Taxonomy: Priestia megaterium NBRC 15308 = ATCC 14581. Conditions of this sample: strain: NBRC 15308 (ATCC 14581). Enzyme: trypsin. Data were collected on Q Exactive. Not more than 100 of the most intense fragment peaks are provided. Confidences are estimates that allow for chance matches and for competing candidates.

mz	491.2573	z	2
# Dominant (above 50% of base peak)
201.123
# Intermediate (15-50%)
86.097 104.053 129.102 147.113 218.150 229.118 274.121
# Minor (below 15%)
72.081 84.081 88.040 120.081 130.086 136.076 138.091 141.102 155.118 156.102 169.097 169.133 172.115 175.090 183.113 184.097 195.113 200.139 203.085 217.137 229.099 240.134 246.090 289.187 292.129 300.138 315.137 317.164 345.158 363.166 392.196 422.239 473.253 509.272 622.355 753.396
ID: DLMLSGFAK
Probability: 0.99
PTMs: none
Precursor mass error: -0.1 ppm
Observed mass: 980.500 Da
Interpreted peaks: y1 147.113, y2 218.150, y4 422.239, y5 509.272, y6 622.355, y7 753.396, b2 229.118, y1-H2O 129.102, y1-NH3 130.086, y2-H2O 200.139, a1 88.040, a2 201.123, int SGF 292.129, int SGFA 363.166, imm K-NH3 84.081, imm L/I 86.097, imm M 104.053, imm F 120.081